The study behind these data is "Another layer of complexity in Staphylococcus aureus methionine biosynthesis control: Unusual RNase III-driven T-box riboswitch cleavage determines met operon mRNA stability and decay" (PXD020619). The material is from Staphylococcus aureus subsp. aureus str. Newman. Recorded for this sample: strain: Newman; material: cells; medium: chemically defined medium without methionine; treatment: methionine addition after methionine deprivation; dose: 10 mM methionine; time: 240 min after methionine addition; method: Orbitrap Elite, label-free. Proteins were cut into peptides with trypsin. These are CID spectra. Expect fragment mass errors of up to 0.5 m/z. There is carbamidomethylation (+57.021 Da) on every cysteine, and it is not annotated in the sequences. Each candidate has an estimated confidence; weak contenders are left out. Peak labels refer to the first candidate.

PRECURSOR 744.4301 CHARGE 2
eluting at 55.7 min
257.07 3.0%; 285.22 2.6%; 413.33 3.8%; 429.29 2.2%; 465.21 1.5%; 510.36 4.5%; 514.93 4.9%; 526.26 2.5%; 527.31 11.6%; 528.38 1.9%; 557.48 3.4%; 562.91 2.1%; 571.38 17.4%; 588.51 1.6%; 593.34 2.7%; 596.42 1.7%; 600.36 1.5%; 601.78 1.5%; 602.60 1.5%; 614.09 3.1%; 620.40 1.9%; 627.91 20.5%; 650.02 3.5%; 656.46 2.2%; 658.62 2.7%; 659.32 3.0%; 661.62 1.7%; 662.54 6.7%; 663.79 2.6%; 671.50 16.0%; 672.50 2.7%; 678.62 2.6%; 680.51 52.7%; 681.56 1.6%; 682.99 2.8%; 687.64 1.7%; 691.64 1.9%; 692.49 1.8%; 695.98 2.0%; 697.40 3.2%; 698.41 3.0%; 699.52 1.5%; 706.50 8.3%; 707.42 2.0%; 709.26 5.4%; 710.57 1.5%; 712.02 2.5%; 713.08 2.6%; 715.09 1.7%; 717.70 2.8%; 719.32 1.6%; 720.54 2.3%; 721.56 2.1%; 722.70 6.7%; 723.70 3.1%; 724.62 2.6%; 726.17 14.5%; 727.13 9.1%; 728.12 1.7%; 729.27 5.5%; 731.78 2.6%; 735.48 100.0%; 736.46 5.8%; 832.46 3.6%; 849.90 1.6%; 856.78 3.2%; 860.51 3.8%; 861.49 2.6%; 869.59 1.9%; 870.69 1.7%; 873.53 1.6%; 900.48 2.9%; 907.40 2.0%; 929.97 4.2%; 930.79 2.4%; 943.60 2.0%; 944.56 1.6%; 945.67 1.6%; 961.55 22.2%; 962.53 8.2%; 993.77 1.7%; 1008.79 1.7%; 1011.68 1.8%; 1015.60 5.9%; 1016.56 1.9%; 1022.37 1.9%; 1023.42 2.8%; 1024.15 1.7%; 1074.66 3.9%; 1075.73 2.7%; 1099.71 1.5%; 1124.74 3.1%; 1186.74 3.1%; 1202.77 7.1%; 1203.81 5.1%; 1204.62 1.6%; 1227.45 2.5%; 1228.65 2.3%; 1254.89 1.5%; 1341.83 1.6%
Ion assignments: 832.46: y8, 961.55: y9 +E, 527.31: b4, 656.46: b5 +E, 571.38: b10^2, 627.91: b11^2 +I, 671.50: b12^2 +S, 510.36: b4-NH3, 1124.74: b10-NH3, 285.22: a2, 735.48: parent-H2O^2, 528.38: b4 M+1, 962.53: y9 M+1
Suggested sequence: RRVDELTSALISK
Probability correct: 0.99
Modified residues: none | Formula: C63H114N20O21 | Calculated mass: 1486.8467 Da | Matched intensity: 41% | Bond coverage: 5 of 12 | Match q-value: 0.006 | Protein: DEAD-box ATP-dependent RNA helicase CshA (cshA, Q99SH6) | Location: 251-263 | Species: Staphylococcus aureus | Precursor neutral mass: 1486.846 Da